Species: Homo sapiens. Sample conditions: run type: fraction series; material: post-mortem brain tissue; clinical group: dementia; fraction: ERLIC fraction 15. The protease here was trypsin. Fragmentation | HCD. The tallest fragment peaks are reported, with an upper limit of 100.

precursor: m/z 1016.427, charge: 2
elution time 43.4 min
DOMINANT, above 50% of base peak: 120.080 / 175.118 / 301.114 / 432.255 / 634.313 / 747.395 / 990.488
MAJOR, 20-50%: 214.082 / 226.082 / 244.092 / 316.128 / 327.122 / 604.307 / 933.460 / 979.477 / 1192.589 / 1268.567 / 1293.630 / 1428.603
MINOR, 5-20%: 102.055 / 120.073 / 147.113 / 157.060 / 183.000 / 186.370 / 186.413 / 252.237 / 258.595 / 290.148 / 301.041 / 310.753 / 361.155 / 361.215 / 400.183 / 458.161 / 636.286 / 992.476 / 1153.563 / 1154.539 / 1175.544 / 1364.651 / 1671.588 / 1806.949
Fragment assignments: 120.080 imm(F), 157.060 b1, 175.118 y1, 214.082 b2, 244.092 int. DQ, 361.155 b3, 361.215 y3, 432.255 y4, 458.161 b4-H2O, 634.313 y6, 747.395 y7, 933.460 y8, 990.488 y9, 1153.563 y10, 1268.567 y11, 1428.603 y12
Likeliest peptide: (ac)-NGFDQC(cam)DYGWLSDASVR
Assignment confidence: secure
Modifications: acetylation on the N-terminus and carbamidomethylation on C6
Molecular formula: C87H122N24O31S
Theoretical neutral mass: 2030.8429 Da
Backbone bonds with an ion: 13 of 16
Species: Homo sapiens
Observed mass: 2030.839 Da
Residues whose order the peaks leave open: D4-Q5, S12-D13, S15-V16